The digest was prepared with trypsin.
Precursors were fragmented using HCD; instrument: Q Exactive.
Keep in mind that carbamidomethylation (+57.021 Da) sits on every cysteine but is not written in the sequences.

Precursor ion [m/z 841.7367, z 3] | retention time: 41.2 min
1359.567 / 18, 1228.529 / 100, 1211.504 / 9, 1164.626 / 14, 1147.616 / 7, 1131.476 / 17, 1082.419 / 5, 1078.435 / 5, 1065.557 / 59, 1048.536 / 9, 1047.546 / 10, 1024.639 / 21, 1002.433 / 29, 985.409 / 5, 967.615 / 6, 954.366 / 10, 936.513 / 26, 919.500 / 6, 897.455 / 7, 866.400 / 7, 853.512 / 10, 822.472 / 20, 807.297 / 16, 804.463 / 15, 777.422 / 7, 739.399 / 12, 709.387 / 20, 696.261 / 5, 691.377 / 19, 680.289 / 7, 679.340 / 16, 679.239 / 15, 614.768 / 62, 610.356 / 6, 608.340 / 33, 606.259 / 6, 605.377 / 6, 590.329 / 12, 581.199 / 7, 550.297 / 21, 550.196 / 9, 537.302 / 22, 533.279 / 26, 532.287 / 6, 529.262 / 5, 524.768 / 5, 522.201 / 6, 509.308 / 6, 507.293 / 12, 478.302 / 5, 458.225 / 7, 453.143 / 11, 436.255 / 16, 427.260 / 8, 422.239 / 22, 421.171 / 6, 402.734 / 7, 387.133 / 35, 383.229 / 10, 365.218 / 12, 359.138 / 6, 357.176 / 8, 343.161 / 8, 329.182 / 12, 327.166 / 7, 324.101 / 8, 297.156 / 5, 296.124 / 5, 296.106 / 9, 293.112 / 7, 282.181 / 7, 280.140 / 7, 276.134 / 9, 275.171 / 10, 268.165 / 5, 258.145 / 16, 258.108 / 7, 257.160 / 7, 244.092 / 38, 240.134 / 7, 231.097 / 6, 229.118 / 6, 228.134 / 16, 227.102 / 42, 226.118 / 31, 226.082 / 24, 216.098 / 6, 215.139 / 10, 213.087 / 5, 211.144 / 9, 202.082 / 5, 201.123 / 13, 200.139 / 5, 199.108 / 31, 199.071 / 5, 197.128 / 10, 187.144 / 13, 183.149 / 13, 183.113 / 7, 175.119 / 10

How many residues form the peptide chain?
Peptide length = 21 residues.

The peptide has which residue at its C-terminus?
The residue is lysine (K).

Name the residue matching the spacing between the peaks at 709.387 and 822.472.
Taking the difference yields 113.085, in agreement with leucine or isoleucine (L/I), residue mass 113.084.

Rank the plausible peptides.
TPQPIATLNEVMPECYEQFQK (prob. 99%)

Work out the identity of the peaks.
183.149 = internal PI-CO, 187.144 = internal TL-CO, 197.128 = internal TL-H2O, 199.108 = b2, 200.139 = internal LN-CO, 201.123 = internal EV-CO, 211.144 = internal PI, 215.139 = internal TL, 216.098 = internal NE-CO, 226.082 = internal NE-H2O, 226.118 = internal PQ, 227.102 = internal PE, 228.134 = internal LN, 229.118 = internal EV, 244.092 = internal NE, 257.160 = y2-H2O, 258.108 = internal EQ, 258.145 = y2-NH3, 275.171 = y2, 276.134 = internal QF, 282.181 = internal PIA, 293.112 = internal YE, 296.106 = internal CY-CO, 324.101 = internal CY, 327.166 = b3, 329.182 = internal TLN, 343.161 = internal NEV, 357.176 = internal LNE, 383.229 = internal PIAT, 387.133 = internal PEC, 421.171 = internal YEQ, 422.239 = y3, 436.255 = internal PQPI, 453.143 = internal ECY, 458.225 = internal TLNE, 507.293 = internal PQPIA, 509.308 = a5, 532.287 = y4-H2O, 537.302 = b5, 550.196 = internal PECY, 550.297 = y4, 581.199 = internal CYEQ, 590.329 = b6-H2O, 606.259 = y9-NH3 2+, 608.340 = b6, 610.356 = internal PIATLN, 614.768 = y9 2+, 679.239 = internal PECYE, 679.340 = y5, 680.289 = y10 2+, 691.377 = b7-H2O, 709.387 = b7, 804.463 = b8-H2O, 807.297 = internal PECYEQ, 822.472 = b8, 936.513 = b9, 985.409 = y7-NH3, 1002.433 = y7, 1047.546 = b10-H2O, 1048.536 = b10-NH3, 1065.557 = b10, 1131.476 = y8, 1164.626 = b11, 1211.504 = y9-NH3, 1228.529 = y9, 1359.567 = y10

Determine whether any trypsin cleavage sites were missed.
No.

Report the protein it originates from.
Pyruvate, phosphate dikinase (ppdK, A0AAW4MWJ0, Catenibacterium mitsuokai), residues 286 to 306 (not unique: other genes encoding it, 1).